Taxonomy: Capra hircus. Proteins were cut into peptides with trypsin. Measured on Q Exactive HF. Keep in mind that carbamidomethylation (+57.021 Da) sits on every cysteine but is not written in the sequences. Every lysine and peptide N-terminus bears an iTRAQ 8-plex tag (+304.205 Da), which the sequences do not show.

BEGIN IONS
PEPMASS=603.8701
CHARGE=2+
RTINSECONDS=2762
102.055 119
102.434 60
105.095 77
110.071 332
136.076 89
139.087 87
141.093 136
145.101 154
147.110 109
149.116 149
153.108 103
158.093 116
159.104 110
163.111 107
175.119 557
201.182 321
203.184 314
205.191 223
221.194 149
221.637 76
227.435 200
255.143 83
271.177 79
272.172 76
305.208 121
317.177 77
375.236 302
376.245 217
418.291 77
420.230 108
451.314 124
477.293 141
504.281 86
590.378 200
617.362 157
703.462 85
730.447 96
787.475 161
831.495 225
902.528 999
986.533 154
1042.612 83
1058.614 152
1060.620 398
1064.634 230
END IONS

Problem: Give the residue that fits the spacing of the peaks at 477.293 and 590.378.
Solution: The observed gap, 113.085, agrees with the residue mass of leucine or isoleucine (L/I), 113.084.

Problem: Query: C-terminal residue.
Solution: Residue: arginine (R).

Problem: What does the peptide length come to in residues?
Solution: It contains 8 residues.

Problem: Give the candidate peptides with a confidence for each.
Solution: ATLLESIR
ID confidence: near certain
Other candidates: none

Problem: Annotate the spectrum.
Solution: y(1) 175.119, y(3) 375.236, y(7) 831.495, b(1) 376.245, b(3) 590.378, y(5) 617.362, b(2) 477.293, imm(E) 102.055, y(1)-NH3 158.093, y(6) 730.447, y(4) 504.281, b(4) 703.462, y(2)-NH3 271.177

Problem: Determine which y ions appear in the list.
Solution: y1, y3, y4, y5, y6 and y7.

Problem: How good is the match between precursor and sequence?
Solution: With a calculated m/z of 603.8716, the error comes to -2.5 ppm.

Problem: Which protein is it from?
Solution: WASH complex subunit 1 (WASHC1, A0A452EG03), residues 382 to 389 (not unique: other genes encoding it, 4).

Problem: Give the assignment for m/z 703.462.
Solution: For m/z 703.462, the assignment is b(4): the first 4 residues (ATLL), charge 1+.